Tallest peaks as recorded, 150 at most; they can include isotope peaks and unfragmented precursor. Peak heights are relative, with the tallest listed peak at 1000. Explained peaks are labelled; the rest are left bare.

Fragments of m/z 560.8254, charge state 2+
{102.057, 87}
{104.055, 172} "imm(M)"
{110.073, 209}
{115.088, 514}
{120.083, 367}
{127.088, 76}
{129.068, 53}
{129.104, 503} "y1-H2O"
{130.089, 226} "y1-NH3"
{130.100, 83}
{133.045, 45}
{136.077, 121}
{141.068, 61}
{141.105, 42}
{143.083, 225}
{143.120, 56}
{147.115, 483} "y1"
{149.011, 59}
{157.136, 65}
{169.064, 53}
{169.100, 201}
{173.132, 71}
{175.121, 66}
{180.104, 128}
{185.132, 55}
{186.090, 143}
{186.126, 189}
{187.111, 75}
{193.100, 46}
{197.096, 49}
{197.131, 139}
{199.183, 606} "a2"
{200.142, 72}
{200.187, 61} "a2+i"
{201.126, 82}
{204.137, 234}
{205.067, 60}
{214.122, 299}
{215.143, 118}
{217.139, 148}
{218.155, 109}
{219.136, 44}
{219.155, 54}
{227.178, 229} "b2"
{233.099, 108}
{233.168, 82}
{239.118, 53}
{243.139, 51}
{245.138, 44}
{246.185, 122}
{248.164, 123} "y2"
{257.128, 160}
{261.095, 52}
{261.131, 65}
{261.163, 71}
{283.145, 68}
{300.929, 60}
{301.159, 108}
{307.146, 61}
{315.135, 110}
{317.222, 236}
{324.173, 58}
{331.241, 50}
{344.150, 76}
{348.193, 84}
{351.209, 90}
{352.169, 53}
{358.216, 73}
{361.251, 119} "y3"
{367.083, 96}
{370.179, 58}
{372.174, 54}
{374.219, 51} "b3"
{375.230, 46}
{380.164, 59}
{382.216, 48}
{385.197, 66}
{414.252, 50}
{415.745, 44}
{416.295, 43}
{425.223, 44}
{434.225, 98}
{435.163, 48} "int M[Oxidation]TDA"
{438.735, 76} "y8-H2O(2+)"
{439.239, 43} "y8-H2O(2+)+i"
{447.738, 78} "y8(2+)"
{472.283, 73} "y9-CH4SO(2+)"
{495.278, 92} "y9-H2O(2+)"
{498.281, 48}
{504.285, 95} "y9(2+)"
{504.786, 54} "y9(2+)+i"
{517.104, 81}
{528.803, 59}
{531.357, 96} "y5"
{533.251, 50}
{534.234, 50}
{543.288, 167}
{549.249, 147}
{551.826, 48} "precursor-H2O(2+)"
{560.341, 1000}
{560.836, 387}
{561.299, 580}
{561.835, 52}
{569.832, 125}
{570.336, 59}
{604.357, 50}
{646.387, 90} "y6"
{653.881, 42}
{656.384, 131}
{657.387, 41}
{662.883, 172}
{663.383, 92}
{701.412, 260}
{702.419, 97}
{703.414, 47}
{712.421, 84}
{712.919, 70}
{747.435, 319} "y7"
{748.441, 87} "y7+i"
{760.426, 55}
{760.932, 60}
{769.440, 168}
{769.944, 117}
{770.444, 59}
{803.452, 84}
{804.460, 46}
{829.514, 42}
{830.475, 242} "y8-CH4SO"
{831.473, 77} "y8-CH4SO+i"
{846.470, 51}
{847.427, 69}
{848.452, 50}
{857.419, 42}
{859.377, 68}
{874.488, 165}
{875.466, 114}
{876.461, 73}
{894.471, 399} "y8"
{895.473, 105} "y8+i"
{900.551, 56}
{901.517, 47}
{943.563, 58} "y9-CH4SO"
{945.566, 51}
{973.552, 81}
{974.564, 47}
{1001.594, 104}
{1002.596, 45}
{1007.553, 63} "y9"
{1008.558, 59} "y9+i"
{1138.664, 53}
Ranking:
#1 ILM[Oxidation]TDAVLTK [0.99]
Mods: oxidation on M3 | Chemical formula: C49H89N11O16S | Calculated monoisotopic mass: 1119.6209 Da | Precursor mass error: +13.6 ppm | From protein: Phosphomannomutase/phosphoglucomutase (RAK27_15555, A0AAW9K5Q0) | Order taken from the database: A6-V7

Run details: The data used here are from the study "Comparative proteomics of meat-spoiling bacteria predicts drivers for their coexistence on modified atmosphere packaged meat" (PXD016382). The sample: material: bacterial cells; medium: meat simulation medium; time: exponential growth phase. Proteolysis was carried out with trypsin. Instrument: Q Exactive HF-X (fragmentation by HCD).